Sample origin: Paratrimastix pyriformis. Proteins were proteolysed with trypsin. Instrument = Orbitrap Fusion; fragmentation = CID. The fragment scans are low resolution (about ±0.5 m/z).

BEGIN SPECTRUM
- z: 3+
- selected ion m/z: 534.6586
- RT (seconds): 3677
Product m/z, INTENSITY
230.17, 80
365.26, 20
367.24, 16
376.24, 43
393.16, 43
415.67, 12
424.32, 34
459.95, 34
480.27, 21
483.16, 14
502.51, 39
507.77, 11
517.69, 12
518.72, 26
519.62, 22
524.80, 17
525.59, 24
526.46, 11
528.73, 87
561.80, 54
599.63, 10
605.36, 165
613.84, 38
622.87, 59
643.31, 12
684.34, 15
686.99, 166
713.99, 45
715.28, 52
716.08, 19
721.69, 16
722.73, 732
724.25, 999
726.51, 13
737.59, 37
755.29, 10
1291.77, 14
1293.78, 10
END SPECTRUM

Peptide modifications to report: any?
Yes: a TMT 6/10/11-plex tag on the N-terminus, a TMT 6/10/11-plex tag on K7 and a TMT 6/10/11-plex tag on K8.

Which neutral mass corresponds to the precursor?
Subtract 1.00728 from the m/z and multiply the result by 3: 1600.954 Da.

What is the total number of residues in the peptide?
It has 8 residues.

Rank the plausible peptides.
1. [TMT6plex]-YSGFANK[TMT6plex]K[TMT6plex] 99%

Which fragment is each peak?
ion	m/z
y1	376.24
y3++	424.32
y4++	459.95
y6++	561.80
b1	393.16
b2	480.27
b4	684.34
b5	755.29
b7++	613.84
a1	365.26
precursor-H2O+++	528.73

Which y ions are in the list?
y1, y3, y4 and y6.